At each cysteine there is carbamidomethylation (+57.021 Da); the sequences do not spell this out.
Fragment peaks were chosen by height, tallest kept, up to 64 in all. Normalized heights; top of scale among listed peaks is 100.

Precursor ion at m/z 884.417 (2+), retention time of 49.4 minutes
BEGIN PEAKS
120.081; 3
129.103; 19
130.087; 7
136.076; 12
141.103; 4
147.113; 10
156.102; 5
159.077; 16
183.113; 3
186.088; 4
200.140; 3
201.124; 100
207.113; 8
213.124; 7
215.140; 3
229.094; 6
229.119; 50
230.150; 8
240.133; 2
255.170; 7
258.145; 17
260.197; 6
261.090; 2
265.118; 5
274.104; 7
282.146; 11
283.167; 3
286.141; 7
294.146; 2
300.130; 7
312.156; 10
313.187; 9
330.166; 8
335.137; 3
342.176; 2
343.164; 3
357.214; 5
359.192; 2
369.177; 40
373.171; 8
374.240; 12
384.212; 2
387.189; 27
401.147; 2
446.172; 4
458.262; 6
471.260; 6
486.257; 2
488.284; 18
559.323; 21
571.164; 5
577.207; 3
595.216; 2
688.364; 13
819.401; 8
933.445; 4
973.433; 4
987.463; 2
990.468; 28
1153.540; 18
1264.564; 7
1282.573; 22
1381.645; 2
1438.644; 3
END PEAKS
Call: DITGVEYGNMEANNIK - 99%
Mods: none
Molecular formula: C74H118N20O28S
Calculated monoisotopic mass: 1766.8145 Da
Matched intensity: 82%
Bonds covered: 14 of 15
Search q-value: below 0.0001
Neutral mass: 1766.819 Da
Order not shown by the fragments: D1-I2
Annotation:
147.11  y1
260.20  y2
374.24  y3
488.28  y4
559.32  y5
688.36  y6
819.40  y7
933.45  y8
990.47  y9
1153.54  y10
1282.57  y11
1381.65  y12
229.12  b2
330.17  b3
387.19  b4
486.26  b5
129.10  y1-H2O
130.09  y1-NH3
357.21  y3-NH3
471.26  y4-NH3
973.43  y9-NH3
1264.56  y11-H2O
312.16  b3-H2O
369.18  b4-H2O
201.12  a2
359.19  a4
458.26  a5
159.08  internal-TG
186.09  internal-AN
215.14  internal-IT
229.09  internal-NN
240.13  internal-TGV-H2O
258.15  internal-TGV
261.09  internal-ME
286.14  internal-GVE
300.13  internal-ANN
335.14  internal-YGN
342.18  internal-NNI
446.17  internal-NMEA
136.08  imm. Y

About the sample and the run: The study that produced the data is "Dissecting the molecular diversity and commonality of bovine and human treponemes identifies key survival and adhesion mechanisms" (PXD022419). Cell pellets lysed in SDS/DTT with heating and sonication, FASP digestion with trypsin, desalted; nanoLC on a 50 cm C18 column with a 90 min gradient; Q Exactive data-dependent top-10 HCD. Sample conditions: material: cell pellet. Proteins were subjected to digestion with trypsin. Measured on Q Exactive.